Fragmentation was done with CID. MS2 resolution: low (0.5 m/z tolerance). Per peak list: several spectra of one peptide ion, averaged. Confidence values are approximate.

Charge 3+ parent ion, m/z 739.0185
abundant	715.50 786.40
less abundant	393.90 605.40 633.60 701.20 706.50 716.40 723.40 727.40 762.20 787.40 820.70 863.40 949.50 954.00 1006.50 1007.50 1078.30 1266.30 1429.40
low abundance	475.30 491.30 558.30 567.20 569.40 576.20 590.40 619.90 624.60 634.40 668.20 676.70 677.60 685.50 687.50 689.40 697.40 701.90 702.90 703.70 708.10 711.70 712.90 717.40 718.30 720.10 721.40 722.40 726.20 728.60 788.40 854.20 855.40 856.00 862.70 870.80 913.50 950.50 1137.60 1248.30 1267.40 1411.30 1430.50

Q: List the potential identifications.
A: EVMDTWTSQMGYPVVTVSGK
Estimated confidence: firm, 99%

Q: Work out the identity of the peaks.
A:
393.90 y8 2+
475.30 b4 or y9 2+
491.30 y5
558.30 b5-H2O
569.40 y11 2+
576.20 b5
590.40 y6
605.40 b10 2+
633.60 y12 2+ or b11 2+
676.70 y13 2+
689.40 y7
706.50 b12-H2O 2+
715.50 b12 2+
727.40 y14 2+
762.20 b6
786.40 y8
787.40 y8 isotope
820.70 y15 2+
863.40 b7
870.80 y16 2+
913.50 b16 2+
949.50 y9
954.00 b17-H2O 2+
1006.50 y10 or b18 2+
1078.30 b9
1137.60 y11
1266.30 b11
1267.40 b11 isotope
1429.40 b12
1430.50 b12 isotope

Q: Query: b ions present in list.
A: b5, b6, b7, b9, b10, b11, b12 and b16.

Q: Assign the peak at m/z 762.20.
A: m/z 762.20: b6, the first 6 residues (EVMDTW), charge 1+.

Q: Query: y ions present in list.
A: y5, y6, y7, y8, y9, y11, y13, y14, y15 and y16.

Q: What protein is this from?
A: Glutamyl aminopeptidase (Enpep, P50123), residues 525 to 544.